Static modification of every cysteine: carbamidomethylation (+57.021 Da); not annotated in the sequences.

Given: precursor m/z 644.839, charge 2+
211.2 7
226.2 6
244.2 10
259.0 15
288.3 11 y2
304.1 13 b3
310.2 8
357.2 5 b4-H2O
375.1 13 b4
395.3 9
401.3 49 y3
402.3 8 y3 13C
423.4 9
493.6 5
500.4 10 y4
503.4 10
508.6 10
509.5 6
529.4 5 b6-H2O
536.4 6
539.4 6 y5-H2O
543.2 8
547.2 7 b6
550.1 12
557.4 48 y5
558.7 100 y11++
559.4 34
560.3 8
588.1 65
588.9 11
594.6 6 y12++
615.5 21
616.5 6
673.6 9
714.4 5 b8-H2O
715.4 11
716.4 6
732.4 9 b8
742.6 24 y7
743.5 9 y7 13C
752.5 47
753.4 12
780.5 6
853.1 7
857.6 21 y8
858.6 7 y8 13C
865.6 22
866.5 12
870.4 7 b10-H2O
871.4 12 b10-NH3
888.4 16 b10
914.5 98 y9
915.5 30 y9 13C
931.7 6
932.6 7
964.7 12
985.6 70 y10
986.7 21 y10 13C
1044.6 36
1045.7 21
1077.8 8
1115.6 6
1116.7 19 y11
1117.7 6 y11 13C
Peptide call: TAMAGDNAGVLLR
Confidence: 0.99
Runners-up: none close
Modified residues: none
Elemental formula: C53H93N17O18S
Theoretical neutral mass: 1287.6605 Da
Cleavages seen: 10 of 12
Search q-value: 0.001
Protein's organism: Mesomycoplasma hyopneumoniae
Stretches of unproven order: N7-A8, L12-R13

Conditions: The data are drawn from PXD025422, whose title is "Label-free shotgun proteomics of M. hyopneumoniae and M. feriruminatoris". Organisms in this study: Mesomycoplasma hyopneumoniae 232 and Mycoplasma feriruminatoris. Experimental condition: strain: 232; material: cells; medium: Hayflick medium without glucose with 0.5% sodium pyruvate; time: 48 h growth. The protein sample was treated with trypsin for digestion. Tandem mass spectra were obtained on LTQ Orbitrap Velos by means of CID fragmentation. Fragment m/z values are accurate only to about 0.5.